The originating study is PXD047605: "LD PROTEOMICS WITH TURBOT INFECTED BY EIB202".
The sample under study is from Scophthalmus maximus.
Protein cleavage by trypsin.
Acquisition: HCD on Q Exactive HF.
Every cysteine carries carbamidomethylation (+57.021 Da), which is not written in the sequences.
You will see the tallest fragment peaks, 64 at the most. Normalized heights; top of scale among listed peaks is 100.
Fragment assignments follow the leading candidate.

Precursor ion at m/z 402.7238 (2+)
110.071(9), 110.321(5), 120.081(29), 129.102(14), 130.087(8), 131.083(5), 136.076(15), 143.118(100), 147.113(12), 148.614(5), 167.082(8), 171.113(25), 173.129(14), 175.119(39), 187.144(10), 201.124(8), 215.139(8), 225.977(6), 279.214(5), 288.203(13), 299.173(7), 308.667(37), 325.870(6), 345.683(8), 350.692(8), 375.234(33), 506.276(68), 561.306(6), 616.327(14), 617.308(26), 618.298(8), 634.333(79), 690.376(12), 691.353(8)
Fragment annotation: y1 (175.12), y2 (288.20), y3 (375.23), y4 (506.28), y5 (634.33), b2 (171.11), b3 (299.17), y5-H2O (616.33), y5-NH3 (617.31), y5-H2O++ (308.67), a2 (143.12), int(SL-CO) (173.13), int(SL) (201.12)
Proposed peptides: {"GLQMSLR": "confident"}
Modified residues: none | Formula: C33H61N11O10S | Mass error: +0.9 ppm | Bond coverage: 5 of 6 | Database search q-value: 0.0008 | Precursor neutral mass: 803.433 Da | Order not fixed by the main ion series: G1-L2